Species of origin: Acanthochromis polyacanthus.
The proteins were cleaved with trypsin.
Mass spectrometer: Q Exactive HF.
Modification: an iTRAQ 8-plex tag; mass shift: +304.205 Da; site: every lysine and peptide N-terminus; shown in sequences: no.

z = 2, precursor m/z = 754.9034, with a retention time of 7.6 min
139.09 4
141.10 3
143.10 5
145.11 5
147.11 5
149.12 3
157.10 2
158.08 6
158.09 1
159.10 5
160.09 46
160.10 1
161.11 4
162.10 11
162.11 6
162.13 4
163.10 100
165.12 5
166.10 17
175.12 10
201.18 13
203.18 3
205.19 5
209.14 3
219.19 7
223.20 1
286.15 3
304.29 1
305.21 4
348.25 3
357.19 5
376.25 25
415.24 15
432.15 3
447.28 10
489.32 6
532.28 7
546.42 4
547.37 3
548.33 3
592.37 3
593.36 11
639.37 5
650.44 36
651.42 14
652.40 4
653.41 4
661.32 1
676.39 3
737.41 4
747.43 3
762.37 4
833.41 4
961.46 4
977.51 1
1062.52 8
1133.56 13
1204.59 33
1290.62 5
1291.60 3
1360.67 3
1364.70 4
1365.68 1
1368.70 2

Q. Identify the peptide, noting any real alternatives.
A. AATQATETQQR [99%]

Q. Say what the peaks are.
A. y1-17 (158.09) | y1 (175.12) | y2-17 (286.15) | intact tag (305.21) | a1 (348.25) | b1 (376.25) | b2 (447.28) | y4 (532.28) | b3 (548.33) | y5 (661.32) | b4 (676.39) | b5 (747.43) | y6 (762.37) | y7 (833.41) | y8 (961.46) | b7 (977.51) | y9 (1062.52) | y10 (1133.56)